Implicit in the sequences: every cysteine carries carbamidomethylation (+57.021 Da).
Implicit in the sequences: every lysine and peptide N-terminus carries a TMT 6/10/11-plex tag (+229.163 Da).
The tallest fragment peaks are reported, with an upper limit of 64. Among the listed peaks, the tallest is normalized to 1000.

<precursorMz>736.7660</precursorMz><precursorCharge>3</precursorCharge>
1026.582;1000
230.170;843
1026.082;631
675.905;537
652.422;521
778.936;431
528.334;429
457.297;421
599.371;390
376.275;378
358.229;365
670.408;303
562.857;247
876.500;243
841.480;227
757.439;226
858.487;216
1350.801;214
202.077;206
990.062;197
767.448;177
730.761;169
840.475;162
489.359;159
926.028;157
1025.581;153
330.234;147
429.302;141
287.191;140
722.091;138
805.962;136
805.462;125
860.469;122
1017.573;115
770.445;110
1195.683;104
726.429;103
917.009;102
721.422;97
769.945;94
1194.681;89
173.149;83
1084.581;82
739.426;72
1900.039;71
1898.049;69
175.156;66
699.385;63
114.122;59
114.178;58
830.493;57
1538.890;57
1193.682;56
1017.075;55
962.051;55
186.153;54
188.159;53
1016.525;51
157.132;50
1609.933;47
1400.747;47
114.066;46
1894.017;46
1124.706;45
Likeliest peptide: GAVAAASTPEKDYLK, almost certain
Mods: only the fixed ones | Molecular formula: C91[13C]12H169N20[15N]3O29 | Monoisotopic mass: 2207.2770 Da | Error: -0.4 ppm | Explained intensity: 68% | Bond coverage: 13 of 14 | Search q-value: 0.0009 | Observed mass: 2207.276 Da | Residues the ladder does not order: P9-E10
What each peak is:
230.170,cleaved tag
675.905,y7^2
652.422,y3
778.936,b12^2
528.334,b4
457.297,b3
599.371,b5
376.275,y1
358.229,b2
670.408,b6
562.857,y5^2
876.500,y12^2
757.439,b7
858.487,b8
1350.801,y7
767.448,y4
730.761,parent-H2O^3
840.475,b8-H2O
489.359,y2
926.028,y13^2
330.234,a2
429.302,a3
287.191,b1
805.962,y10^2 M+1
805.462,y10^2
860.469,b13^2
770.445,y9^2 M+1
726.429,y8^2
917.009,b14^2
721.422,b11^2
769.945,y9^2
1084.581,b10
739.426,b7-H2O
699.385,internal-PEKD
830.493,a8
1538.890,y9
1124.706,y5

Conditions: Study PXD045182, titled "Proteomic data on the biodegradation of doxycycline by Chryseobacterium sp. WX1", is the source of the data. Organism(s): Chryseobacterium sp. P567. The protein sample was treated with trypsin for digestion. The instrument in this experiment was Orbitrap Exploris 480; ions were fragmented by HCD.